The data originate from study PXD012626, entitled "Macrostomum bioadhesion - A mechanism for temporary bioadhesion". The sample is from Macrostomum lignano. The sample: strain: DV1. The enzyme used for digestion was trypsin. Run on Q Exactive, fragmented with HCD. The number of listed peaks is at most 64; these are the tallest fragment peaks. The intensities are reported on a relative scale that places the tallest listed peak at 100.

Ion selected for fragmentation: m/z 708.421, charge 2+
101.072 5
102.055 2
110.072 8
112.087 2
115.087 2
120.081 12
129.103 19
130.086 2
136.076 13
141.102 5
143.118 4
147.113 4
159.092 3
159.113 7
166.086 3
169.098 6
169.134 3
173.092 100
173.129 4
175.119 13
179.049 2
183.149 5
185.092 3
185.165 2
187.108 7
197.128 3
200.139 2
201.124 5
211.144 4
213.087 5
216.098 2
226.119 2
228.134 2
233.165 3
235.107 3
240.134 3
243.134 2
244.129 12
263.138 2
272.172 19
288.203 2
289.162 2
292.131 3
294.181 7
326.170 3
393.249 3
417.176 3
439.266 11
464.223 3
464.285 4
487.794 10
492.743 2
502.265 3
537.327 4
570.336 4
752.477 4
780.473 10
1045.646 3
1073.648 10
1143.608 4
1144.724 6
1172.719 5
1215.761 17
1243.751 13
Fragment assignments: 101.07 [Imm-Q] | 112.09 [Imm-R-NH3] | 159.11 [a2+] | 169.10 [b2-H2O+] | 169.13 [int PV-CO] | 173.09 [y2+] | 183.15 [int PL-CO] | 187.11 [b2+] | 197.13 [int PV] | 200.14 [int VQ-CO] | 211.14 [int PL] | 226.12 [y3-H2O+] | 228.13 [int VQ] | 244.13 [y3+] | 294.18 [int PPV] | 393.25 [int PPVV] | 439.27 [b8++] | 464.29 [int PPVVA] | 487.79 [b9++] | 537.33 [b10++] | 570.34 [b5+] | 752.48 [a7+] | 780.47 [b7+] | 1045.65 [a10+] | 1073.65 [b10+] | 1144.72 [a11+] | 1172.72 [b11+] | 1215.76 [a12+] | 1243.75 [b12+]
ID: SVVQRPLPPVVAPG
Match probability: 99%
Lower-ranked matches: none found
Mods: none; Formula: C65H110N18O17; Monoisotopic mass: 1414.8296 Da; Explained intensity: 62%; Bonds covered: 8 of 13; Cleavage: one end was not made by the enzyme; Residues whose order the peaks leave open: S1-V2, V3-R5, P6-L7, P13-G14